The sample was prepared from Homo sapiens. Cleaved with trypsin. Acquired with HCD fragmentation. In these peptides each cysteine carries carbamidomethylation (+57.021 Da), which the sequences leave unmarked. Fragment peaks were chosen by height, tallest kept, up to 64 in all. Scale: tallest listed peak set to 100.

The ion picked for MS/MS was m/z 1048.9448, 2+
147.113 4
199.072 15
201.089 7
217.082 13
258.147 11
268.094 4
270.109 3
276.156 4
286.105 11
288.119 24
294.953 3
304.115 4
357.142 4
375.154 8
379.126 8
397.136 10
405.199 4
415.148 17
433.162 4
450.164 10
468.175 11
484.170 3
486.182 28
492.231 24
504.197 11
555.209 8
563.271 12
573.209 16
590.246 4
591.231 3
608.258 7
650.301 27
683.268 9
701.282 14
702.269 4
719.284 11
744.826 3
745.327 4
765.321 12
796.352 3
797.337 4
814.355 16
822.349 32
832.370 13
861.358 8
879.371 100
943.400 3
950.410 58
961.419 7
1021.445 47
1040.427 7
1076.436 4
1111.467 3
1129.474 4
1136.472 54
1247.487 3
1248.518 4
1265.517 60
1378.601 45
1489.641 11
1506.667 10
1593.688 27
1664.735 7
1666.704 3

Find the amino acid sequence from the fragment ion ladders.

In neutral form, the 2+ precursor at m/z 1048.9448 has a mass of 2095.875 Da.

y ladder from the C-terminus, baseline water + proton = 19.018:
y1 147.113: +128.095 = K
y2 276.156: +129.043 = E
y3 405.199: +129.043 = E
y4 492.231: +87.032 = S
y5 563.271: +71.040 = A
y6 650.301: +87.030 = S
y7 765.321: +115.020 = D
y8 822.349: +57.028 = G
y9 879.371: +57.022 = G
y10 950.410: +71.039 = A
y11 1021.445: +71.035 = A
y12 1136.472: +115.027 = D
y13 1265.517: +129.045 = E
y14 1378.601: +113.084 = L/I
y15 1506.667: +128.066 = Q
y16 1593.688: +87.021 = S
y17 1664.735: +71.047 = A
The last y ion falls 432.15 short of MH+, which corresponds to an open gap

From a start of one proton (1.007), the b ions read from the N-terminal end:
b2 217.082: +216.075 = a gap consistent with D + T, or E + S
b3 304.115: +87.033 = S
b4 433.162: +129.047 = E
b5 504.197: +71.035 = A
b6 591.231: +87.034 = S
b7 719.284: +128.053 = Q
b8 832.370: +113.086 = L/I
b9 961.419: +129.049 = E
b10 1076.436: +115.017 = D

Sequence with mass gaps: (216.075 Da)SEASQLEDAAGGDSASEEK. Each L may be isoleucine.

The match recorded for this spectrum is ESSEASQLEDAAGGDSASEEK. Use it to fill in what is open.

- ES: calculated 216.075, observed 216.075
Peptide mass: 2095.867 Da (calculated).

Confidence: almost certain, 99%
Peak assignments:
- 147.113: y1
- 199.072: b2-H2O
- 201.089: internal EA
- 217.082: b2
- 258.147: y2-H2O
- 270.109: internal SEA-H2O
- 276.156: y2
- 286.105: b3-H2O
- 288.119: internal SEA
- 304.115: b3
- 375.154: internal SSEA
- 405.199: y3
- 415.148: b4-H2O
- 433.162: b4
- 486.182: b5-H2O
- 492.231: y4
- 504.197: b5
- 563.271: y5
- 591.231: b6
- 650.301: y6
- 701.282: b7-H2O
- 719.284: b7
- 744.826: y15-H2O++
- 745.327: y15-NH3++
- 765.321: y7
- 814.355: b8-H2O
- 822.349: y8
- 832.370: b8
- 861.358: y9-H2O
- 879.371: y9
- 943.400: b9-H2O
- 950.410: y10
- 961.419: b9
- 1021.445: y11
- 1040.427: parent-NH3++
- 1076.436: b10
- 1129.474: b11-H2O
- 1136.472: y12
- 1265.517: y13
- 1378.601: y14
- 1489.641: y15-NH3
- 1506.667: y15
- 1593.688: y16
- 1664.735: y17